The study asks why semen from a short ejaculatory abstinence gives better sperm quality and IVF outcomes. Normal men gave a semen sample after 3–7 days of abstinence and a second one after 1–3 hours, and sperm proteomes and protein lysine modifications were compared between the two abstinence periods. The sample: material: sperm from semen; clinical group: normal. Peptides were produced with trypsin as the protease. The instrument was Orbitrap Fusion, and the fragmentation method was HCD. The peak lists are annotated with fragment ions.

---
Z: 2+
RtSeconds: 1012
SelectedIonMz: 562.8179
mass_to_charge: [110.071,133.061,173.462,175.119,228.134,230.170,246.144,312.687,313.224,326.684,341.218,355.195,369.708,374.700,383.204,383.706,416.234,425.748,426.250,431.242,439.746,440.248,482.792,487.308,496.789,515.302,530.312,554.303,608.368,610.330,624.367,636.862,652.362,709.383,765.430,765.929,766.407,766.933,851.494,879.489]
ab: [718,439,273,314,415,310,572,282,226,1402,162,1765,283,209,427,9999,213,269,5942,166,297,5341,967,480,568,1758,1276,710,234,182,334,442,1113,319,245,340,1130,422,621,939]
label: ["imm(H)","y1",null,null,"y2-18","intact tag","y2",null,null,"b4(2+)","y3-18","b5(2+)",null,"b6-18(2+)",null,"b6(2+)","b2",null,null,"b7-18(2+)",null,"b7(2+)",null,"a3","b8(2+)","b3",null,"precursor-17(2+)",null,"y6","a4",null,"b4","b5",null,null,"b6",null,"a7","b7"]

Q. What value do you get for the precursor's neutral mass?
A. (m/z − 1.00728) × 2 = 1123.621 Da.

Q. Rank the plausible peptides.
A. [TMT6plex]-EGVHGGLIN
Confidence: 0.95

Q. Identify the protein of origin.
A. Profilin-1 (PFN1, P07737), residues 117 to 125.

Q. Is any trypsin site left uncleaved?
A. Zero missed sites.

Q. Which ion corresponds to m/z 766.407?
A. m/z 766.407 is due to b6, that is, the first 6 residues (EGVHGG), charge 1+.